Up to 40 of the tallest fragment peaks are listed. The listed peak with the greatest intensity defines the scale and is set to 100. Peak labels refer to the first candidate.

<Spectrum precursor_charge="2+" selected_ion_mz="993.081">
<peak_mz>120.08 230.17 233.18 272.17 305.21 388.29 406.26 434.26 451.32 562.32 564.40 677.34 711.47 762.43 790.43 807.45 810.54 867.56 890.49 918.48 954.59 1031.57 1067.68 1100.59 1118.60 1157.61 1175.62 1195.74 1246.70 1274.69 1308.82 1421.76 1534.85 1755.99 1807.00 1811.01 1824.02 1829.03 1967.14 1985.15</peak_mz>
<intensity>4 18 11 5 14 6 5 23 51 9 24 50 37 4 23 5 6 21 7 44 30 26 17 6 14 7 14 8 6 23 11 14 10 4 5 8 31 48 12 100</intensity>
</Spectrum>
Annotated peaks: {"y1": 451.32, "y2": 564.40, "y3": 711.47, "y4": 810.54, "y5": 867.56, "y6": 954.59, "y7": 1067.68, "y8": 1195.74, "y9": 1308.82, "b1": 434.26, "b2": 562.32, "b3": 677.34, "b4": 790.43, "b5": 918.48, "b6": 1031.57, "b7": 1118.60, "b8": 1175.62, "b9": 1274.69, "b10": 1421.76, "b11": 1534.85, "b7-H2O": 1100.59, "b8-H2O": 1157.61, "a1": 406.26, "a4": 762.43, "a5": 890.49, "a9": 1246.70, "parent": 1985.15, "Imm-F": 120.08, "tag ion": 305.21}
Proposed peptide: [+304.2071]-EQDLQLSGVFLK[+304.2071]
Conf.: almost certain, 99%
Runners-up: none close
Modifications: a TMTpro tag on the N-terminus and a TMTpro tag on K12; Chemical formula: C78[13C]14H151N17[15N]4O26; Theoretical neutral mass: 1984.1490 Da; Intensity explained: 80%; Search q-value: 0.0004; Observed mass: 1984.147 Da; Stretches of unproven order: none

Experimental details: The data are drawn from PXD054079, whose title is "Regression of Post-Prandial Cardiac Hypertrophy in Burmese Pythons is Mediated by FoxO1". The sample was sourced from Python bivittatus. Conditions of this sample: material: heart ventricle tissue; mixed: pooled feeding timepoints (TMT multiplex). The proteins had been digested by trypsin. Instrument for these spectra: Q Exactive HF-X. Processing: isotope clusters collapsed and converted to charge 1; other peaks left as measured.